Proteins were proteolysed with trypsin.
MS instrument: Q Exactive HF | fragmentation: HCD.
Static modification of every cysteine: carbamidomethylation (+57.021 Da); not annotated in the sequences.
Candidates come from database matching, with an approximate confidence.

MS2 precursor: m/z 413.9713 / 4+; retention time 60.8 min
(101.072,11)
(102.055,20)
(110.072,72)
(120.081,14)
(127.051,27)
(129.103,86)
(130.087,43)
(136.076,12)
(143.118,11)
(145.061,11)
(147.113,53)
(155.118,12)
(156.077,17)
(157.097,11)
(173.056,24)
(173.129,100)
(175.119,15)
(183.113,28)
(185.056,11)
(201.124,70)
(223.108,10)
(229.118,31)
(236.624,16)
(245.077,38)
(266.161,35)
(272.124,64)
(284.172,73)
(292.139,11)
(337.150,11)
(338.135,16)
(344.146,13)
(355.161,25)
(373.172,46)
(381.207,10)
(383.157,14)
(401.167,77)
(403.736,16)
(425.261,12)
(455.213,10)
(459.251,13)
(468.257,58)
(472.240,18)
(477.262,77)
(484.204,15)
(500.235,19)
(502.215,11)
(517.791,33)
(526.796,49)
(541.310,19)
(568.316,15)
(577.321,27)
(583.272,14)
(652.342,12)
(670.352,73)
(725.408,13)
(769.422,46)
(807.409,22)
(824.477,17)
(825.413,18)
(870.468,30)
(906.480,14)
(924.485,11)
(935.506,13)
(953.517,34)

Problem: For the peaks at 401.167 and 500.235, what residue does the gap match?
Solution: Delta = 99.068; match: valine (V) (residue mass 99.068).

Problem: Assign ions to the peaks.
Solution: 147.113 y1 +K, 284.172 y2 +H, 725.408 y6, 824.477 y7 +V, 953.517 y8 +E, 477.262 y8(2+), 526.796 y9(2+) +V, 577.321 y10(2+) +T, 157.097 b2 +VG, 272.124 b3 +D, 401.167 b4 +E, 500.235 b5 +V, 130.087 y1-17, 266.161 y2-18, 403.736 y7-18(2+), 935.506 y8-18, 468.257 y8-18(2+), 517.791 y9-18(2+), 568.316 y10-18(2+), 383.157 b4-18, 583.272 b6-18, 129.103 a2, 373.172 a4, 472.240 a5, 145.061 internal GD-28, 173.056 internal GD, 173.129 internal VT-28, 183.113 internal VT-18, 201.124 internal VT, 229.118 internal EV, 245.077 internal DE, 344.146 internal DEV, 102.055 immonium E, 110.072 immonium H

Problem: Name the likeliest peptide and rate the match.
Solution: VGDEVTVEVLRGDHK - 99%

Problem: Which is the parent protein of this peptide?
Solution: Protease Do-like 1, chloroplastic (DEGP1, O22609, Arabidopsis thaliana), residues 411 to 425 (not unique: other genes encoding it, 1).

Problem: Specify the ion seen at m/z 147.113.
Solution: The peak at m/z 147.113 is y1: the last residue (K), charge 1+.

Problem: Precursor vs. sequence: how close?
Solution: A theoretical m/z of 413.9705 puts the error at +1.9 ppm.